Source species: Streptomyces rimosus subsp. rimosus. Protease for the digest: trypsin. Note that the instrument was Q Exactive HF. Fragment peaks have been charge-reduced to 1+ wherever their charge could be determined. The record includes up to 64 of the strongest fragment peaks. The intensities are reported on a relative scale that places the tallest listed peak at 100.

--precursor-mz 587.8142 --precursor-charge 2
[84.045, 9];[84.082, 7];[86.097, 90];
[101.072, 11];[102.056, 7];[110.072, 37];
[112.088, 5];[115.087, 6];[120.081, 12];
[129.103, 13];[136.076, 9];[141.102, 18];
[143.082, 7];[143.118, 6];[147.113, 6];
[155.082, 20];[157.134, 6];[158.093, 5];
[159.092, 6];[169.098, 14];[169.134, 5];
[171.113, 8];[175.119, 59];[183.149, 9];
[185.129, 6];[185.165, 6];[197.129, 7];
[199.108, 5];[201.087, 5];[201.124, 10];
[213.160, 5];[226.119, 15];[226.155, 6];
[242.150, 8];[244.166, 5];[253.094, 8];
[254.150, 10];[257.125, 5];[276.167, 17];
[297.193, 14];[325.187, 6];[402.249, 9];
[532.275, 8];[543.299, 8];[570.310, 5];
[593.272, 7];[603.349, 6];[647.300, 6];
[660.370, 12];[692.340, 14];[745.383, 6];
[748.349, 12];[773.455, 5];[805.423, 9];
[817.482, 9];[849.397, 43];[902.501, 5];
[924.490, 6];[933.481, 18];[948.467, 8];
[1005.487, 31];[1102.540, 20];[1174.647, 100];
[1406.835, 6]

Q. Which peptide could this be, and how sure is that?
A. GAIGAIVMADTR
Confidence in the match: 0.99
Could also be: none close

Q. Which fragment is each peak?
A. 86.10 is imm(L/I); 175.12 is y1; 933.48 is y9; 276.17 is y2; 692.34 is y6; 101.07 is a2; 805.42 is y7; 242.15 is b3; 593.27 is y5; 158.09 is y1-NH3; 112.09 is imm(R-NH3)

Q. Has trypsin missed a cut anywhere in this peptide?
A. It has none.

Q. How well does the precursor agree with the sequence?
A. The m/z should be 587.8161 in theory, so the error is -3.2 ppm.

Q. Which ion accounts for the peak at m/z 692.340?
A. That peak, m/z 692.340, is y6: the last 6 residues (VMADTR), charge 1+.